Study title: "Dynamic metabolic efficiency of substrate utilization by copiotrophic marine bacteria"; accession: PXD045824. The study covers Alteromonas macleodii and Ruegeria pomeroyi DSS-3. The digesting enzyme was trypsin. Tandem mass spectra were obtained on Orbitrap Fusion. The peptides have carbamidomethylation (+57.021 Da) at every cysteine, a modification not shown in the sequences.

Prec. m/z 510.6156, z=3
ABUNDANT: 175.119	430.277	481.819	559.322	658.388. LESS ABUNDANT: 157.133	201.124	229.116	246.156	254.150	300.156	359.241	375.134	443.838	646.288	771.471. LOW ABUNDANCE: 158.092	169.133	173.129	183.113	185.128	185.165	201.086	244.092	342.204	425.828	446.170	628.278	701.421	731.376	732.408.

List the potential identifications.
{"LSAMGADLIVEALAR": 0.99}

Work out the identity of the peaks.
157.133 = internal AL-28; 158.092 = y1-17; 173.129 = a2; 175.119 = y1; 183.113 = b2-18; 185.128 = internal AL; 201.086 = internal EA; 201.124 = b2; 244.092 = internal GAD; 246.156 = y2; 254.150 = b3-18; 300.156 = internal ADL; 342.204 = internal DLI; 359.241 = y3; 375.134 = internal MGAD; 430.277 = y4; 559.322 = y5; 628.278 = b7-18; 646.288 = b7; 658.388 = y6; 771.471 = y7

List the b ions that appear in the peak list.
b2 and b7.